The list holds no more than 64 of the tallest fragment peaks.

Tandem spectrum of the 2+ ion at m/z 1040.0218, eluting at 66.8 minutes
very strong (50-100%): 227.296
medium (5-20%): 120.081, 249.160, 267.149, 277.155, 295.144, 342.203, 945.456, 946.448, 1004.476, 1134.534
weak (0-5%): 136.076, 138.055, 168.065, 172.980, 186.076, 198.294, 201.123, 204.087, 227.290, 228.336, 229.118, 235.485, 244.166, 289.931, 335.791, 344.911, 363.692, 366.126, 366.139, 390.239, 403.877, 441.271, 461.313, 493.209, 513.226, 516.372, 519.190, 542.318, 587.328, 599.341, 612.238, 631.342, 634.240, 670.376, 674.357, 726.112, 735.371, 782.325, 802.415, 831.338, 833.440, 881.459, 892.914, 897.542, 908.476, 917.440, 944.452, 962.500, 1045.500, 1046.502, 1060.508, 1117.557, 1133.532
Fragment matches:
ion	m/z
y7	587.328
y8 +S	674.357
y9 +Q	802.415
y10 +D	917.440
y11 +S	1004.476
y12 +I	1117.557
b2 +DL	229.118
b3 +L	342.203
b4 +V	441.271
b5 +T	542.318
b6 +G	599.341
b7 +A	670.376
b8 +Y	833.440
a2	201.123
immonium Y	136.076
Hits: {"DLLVTGAYEISDQSGGAGGLR": "confident, 99%"}
Modified residues: none | Observed mass: 2078.029 Da | Residues the ladder does not order: D1-L2, G15-R21

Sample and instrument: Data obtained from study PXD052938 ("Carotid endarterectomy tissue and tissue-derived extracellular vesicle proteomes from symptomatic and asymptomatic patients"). The sample material stems from Homo sapiens. Proteins were subjected to digestion with trypsin. The instrument in this experiment was Orbitrap Exploris 480; ions were fragmented by HCD.